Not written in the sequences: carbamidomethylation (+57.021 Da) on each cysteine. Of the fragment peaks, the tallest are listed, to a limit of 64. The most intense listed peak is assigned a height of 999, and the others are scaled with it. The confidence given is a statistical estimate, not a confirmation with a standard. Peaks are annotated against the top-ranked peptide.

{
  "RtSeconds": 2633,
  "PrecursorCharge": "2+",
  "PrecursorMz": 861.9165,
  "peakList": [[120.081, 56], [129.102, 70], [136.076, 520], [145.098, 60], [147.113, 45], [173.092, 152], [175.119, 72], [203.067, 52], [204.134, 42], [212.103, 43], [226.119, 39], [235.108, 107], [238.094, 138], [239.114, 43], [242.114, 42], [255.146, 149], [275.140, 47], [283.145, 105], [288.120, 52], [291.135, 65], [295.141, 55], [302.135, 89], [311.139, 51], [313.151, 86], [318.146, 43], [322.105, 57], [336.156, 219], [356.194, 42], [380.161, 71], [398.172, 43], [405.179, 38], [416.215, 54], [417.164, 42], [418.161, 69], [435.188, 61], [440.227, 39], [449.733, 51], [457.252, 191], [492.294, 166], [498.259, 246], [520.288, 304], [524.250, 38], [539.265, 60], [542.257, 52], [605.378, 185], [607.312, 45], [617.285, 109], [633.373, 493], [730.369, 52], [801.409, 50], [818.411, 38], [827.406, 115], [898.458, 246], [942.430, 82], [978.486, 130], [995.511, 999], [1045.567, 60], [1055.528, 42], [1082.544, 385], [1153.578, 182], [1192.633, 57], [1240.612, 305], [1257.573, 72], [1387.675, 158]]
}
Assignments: 175.119: y(1); 457.252: y(4); 617.285: y(5); 730.369: y(6); 801.409: y(7); 898.458: y(8); 449.733: y(8)^2; 995.511: y(9); 498.259: y(9)^2; 1082.544: y(10); 1153.578: y(11); 1240.612: y(12); 1387.675: y(13); 173.092: b(2); 336.156: b(3); 440.227: y(4)-17; 978.486: y(9)-17; 318.146: b(3)-18; 145.098: a(2); 226.119: PQ internal; 235.108: AY internal; 283.145: YF-28 internal; 311.139: YF internal; 380.161: YFS-18 internal; 398.172: YFS internal; 539.265: PPALC internal; 120.081: imm F; 136.076: imm Y
Best hit: TAYFSASPPALCPQGR (confident, 99%)
Modifications: only the fixed ones
Mass error: -0.6 ppm
Matched intensity: 60%
From protein: 5'-3' exonuclease PLD4 (PLD4, Q96BZ4)
Protein positions: 302-317

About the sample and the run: Species of origin: Homo sapiens. Recorded for this sample: clinical group: histologically normal; time: adult; material: monocytes; extract: basic reversed-phase peptide fractionation; method: basic reversed-phase fractionation, LTQ Orbitrap Elite; fraction: 24. Peptide fragmentation: HCD.